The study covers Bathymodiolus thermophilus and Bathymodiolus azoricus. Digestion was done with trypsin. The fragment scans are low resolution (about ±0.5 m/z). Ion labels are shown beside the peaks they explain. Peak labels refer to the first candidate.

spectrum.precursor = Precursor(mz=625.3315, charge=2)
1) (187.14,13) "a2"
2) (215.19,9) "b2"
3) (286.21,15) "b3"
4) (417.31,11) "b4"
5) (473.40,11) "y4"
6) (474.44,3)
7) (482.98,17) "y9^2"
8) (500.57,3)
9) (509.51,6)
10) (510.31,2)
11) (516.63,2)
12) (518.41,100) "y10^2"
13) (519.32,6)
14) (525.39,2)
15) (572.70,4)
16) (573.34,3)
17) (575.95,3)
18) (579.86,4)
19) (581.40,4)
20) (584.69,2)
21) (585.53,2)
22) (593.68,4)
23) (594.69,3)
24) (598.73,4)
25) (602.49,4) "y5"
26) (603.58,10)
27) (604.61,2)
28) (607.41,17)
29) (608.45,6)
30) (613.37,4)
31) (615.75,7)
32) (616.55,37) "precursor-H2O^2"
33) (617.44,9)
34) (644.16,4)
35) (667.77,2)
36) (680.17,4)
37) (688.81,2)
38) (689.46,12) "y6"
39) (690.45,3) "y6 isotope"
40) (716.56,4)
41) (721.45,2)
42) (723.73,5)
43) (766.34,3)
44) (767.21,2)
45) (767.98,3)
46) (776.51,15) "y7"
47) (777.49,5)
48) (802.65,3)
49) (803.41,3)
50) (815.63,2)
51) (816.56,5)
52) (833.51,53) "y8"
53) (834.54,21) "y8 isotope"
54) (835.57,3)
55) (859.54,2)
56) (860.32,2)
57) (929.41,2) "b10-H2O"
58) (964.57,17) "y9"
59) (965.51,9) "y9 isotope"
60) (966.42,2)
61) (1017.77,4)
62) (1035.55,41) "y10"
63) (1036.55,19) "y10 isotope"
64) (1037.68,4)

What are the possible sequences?
TIAMGSSEGLKR - secure, 99%

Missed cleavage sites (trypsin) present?
After K11; 1 in total.

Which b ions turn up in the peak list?
b2, b3 and b4.